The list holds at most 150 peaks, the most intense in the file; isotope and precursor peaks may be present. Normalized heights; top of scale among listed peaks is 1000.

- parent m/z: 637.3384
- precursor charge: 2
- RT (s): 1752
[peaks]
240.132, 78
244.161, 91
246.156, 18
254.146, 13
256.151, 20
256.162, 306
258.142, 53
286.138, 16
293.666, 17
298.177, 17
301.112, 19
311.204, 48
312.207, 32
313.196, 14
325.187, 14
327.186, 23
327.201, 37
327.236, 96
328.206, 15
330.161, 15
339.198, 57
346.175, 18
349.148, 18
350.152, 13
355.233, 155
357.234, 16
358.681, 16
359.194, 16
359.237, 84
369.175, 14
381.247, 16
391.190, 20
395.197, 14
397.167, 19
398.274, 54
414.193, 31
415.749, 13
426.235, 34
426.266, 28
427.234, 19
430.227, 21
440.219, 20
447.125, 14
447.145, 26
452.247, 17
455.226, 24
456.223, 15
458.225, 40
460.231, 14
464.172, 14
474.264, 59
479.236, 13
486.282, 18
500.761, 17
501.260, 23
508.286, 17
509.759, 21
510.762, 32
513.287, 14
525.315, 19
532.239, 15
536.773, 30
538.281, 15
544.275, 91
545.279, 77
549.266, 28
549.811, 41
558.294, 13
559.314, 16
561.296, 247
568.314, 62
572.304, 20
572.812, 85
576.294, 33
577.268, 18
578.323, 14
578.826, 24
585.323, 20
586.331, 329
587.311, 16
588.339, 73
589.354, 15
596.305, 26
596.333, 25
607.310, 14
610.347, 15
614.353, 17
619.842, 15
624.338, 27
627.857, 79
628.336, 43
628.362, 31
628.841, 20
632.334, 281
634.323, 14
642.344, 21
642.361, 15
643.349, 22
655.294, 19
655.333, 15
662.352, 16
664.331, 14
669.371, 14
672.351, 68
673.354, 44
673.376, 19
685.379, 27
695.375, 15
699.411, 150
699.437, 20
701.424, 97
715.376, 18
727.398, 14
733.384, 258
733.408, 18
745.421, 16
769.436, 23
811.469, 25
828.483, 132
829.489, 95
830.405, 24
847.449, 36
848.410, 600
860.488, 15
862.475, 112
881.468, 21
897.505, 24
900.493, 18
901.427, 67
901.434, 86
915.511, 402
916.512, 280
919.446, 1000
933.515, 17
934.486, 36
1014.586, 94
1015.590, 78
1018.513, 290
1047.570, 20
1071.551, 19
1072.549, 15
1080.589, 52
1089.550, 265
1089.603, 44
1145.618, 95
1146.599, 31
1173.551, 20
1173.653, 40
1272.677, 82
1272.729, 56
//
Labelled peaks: 246.156 [y2], 359.237 [y3], 474.264 [y4], 561.296 [y5], 632.334 [y6], 733.384 [y7], 848.410 [y8], 919.446 [y9], 460.231 [y9^2+], 1018.513 [y10], 509.759 [y10^2+], 1089.550 [y11], 256.162 [b3], 355.233 [b4], 426.266 [b5], 642.344 [b7], 544.275 [y5-NH3], 715.376 [y7-H2O], 358.681 [y7-NH3^2+], 830.405 [y8-H2O], 901.434 [y9-H2O], 500.761 [y10-H2O^2+], 1071.551 [y11-H2O], 536.773 [y11-NH3^2+], 624.338 [b7-H2O], 695.375 [b8-H2O], 327.236 [a4], 398.274 [a5], 614.353 [a7], 628.336 [parent-H2O^2+], 286.138 [internal VAD], 628.841 [parent-H2O^2+ 13C], 1072.549 [y11-H2O 13C]
Assignment: ALAVADTASDLAR
Conf.: 0.99
Other candidates: nothing close
Modifications: none | Molecular formula: C53H92N16O20 | Calculated monoisotopic mass: 1272.6674 Da | Share of listed intensity explained: 47% | Cleavages seen: 10 of 12 | From protein: Shikimate dehydrogenase (NADP(+)) (aroE, B8GWW0) | Protein's organism: Caulobacter vibrioides
Apparently also in the isolation window: VGTVSQITLEPK [z=2] - 258.142 [b3], 572.304 [b6], 828.483 [y7], 915.511 [y8], 1014.586 [y9]

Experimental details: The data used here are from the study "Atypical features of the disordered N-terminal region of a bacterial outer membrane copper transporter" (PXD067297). Sampled organism(s): Caulobacter vibrioides NA1000. Experimental condition: strain: NA1000; medium: PYE. The digest was prepared with trypsin. Spectrometer: timsTOF Pro.